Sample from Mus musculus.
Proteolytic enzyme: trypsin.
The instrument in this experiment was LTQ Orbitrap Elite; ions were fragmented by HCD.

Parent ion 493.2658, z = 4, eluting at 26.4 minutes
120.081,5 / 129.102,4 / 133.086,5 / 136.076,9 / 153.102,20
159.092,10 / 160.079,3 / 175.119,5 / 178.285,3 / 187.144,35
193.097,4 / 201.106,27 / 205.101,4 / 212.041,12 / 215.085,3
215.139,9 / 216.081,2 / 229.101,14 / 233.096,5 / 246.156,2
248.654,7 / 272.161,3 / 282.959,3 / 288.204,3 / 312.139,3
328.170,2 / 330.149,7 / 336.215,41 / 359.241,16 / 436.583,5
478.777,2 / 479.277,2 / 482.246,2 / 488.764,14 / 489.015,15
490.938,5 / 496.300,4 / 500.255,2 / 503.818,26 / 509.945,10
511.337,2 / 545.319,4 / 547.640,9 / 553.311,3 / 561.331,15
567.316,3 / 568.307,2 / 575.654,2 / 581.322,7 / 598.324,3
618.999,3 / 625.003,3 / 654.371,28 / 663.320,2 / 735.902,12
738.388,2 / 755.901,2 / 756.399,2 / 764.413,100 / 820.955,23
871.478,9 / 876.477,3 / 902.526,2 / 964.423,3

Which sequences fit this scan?
PMTLGYWDIRGLAHAIR
Confidence in the match: 0.99

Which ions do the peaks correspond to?
136.076 Y immonium, 159.092 W immonium, 175.119 y1, 187.144 TL-CO internal, 201.106 a2, 205.101 MT-CO internal, 215.085 MT-H2O internal, 215.139 TL internal, 229.101 b2, 233.096 MT internal, 248.654 y4++, 272.161 TLG internal, 288.204 y2, 312.139 b3-H2O, 330.149 b3, 336.215 y9+++, 359.241 y3, 436.583 y11+++, 479.277 y4-NH3, 482.246 b5-H2O, 488.764 p-H2O++++, 489.015 p-NH3++++, 490.938 y12+++, 496.300 y4, 500.255 b5, 503.818 y9++, 509.945 y13+++, 547.640 y14+++, 561.331 y10++, 581.322 y15+++, 625.003 y16+++, 654.371 y11++, 663.320 b6, 735.902 y12++, 755.901 y13-NH3++, 756.399 y13-NH3++ isotope, 764.413 y13++, 820.955 y14++, 871.478 y15++, 964.423 b8

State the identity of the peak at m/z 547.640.
The m/z 547.640 peak is y14+++, meaning the last 14 residues (LGYWDIRGLAHAIR), charge 3+.

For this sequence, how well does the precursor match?
The deviation from the calculated m/z of 493.2662 is -0.8 ppm.

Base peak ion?
The peak at m/z 764.413 belongs to y13++, i.e. the last 13 residues (GYWDIRGLAHAIR), charge 2+.